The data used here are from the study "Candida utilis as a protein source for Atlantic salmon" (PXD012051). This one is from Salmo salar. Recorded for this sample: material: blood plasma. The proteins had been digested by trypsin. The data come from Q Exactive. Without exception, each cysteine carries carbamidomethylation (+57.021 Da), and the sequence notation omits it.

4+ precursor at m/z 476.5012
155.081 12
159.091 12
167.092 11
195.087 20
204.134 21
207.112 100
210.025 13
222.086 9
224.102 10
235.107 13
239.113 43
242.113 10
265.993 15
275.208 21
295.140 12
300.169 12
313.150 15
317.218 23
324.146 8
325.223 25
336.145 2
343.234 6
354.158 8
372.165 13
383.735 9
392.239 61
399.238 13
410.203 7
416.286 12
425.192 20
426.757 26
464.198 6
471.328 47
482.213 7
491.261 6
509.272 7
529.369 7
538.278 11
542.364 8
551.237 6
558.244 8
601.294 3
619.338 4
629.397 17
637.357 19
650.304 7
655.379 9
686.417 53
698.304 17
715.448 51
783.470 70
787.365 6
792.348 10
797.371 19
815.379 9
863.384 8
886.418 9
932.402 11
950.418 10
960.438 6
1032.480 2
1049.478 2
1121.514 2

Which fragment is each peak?
* 275.208 = y2
* 471.328 = y4
* 542.364 = y5
* 629.397 = y6
* 686.417 = y7
* 783.470 = y8
* 392.239 = y8²⁺
* 235.107 = b2
* 792.348 = b6
* 863.384 = b7
* 950.418 = b8
* 1049.478 = b9
* 932.402 = b8-H2O
* 207.112 = a2
* 155.081 = int. PG
* 224.102 = int. PGS-H2O
* 242.113 = int. PGS
* 313.150 = int. APGS
* 324.146 = int. HW
* 325.223 = int. PVK
* 354.158 = int. FSH-H2O
* 372.165 = int. FSH
* 410.203 = int. PGSAP
* 482.213 = int. SHWA
* 509.272 = int. PGSAPV
* 558.244 = int. FSHW
* 159.091 = Imm-W

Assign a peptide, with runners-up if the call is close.
AYFSHWASVAPGSAPVKK
Probability: 0.99
Probable second peptide in the scan: THWLVLGK, 2+, precursor 477.28. Ions: y2 204.134, b2 239.113, y3 317.218, y4 416.286, b3 425.192, y5 529.369, b4 538.278, y6 715.448